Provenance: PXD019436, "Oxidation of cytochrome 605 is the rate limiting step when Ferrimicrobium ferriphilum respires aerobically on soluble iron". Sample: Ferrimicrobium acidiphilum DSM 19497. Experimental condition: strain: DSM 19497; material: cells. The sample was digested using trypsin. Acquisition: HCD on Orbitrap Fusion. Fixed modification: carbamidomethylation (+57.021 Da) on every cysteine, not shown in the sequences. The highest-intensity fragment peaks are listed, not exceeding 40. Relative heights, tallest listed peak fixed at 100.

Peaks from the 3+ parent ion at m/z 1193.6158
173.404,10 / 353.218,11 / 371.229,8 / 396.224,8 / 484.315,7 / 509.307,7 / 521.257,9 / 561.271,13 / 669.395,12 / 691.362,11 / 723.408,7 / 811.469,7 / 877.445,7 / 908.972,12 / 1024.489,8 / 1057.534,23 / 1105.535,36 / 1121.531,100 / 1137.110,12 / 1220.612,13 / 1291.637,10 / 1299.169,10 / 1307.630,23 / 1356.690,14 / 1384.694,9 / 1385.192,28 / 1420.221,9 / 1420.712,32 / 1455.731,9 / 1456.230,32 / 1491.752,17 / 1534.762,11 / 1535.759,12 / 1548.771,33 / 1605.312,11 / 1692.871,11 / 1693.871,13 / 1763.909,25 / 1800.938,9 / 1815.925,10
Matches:
* AVSLLNAAAGN[Deamidated]GIAHTMVAPALNLSVPM[Oxidation]WGLSGTEK (confidence 55%)
* another sequence or form (confidence 45%)
Annotation: 521.257 y5; 691.362 y7; 877.445 y8; 1024.489 y9; 1121.531 y10; 561.271 y10^2+; 1220.612 y11; 1307.630 y12; 1420.712 y13; 1534.762 y14; 1815.925 y17; 1384.694 y27^2+; 1420.221 y28^2+; 1455.731 y29^2+; 371.229 b4; 484.315 b5; 669.395 b7; 811.469 b9; 1692.871 b18; 1763.909 b19; 1057.534 y10-CH4SO; 353.218 b4-H2O; 723.408 b8-NH3; 396.224 internal PALN; 509.307 internal PALNL; 1385.192 y27^2+ isotope; 1535.759 y14 isotope; 1693.871 b18 isotope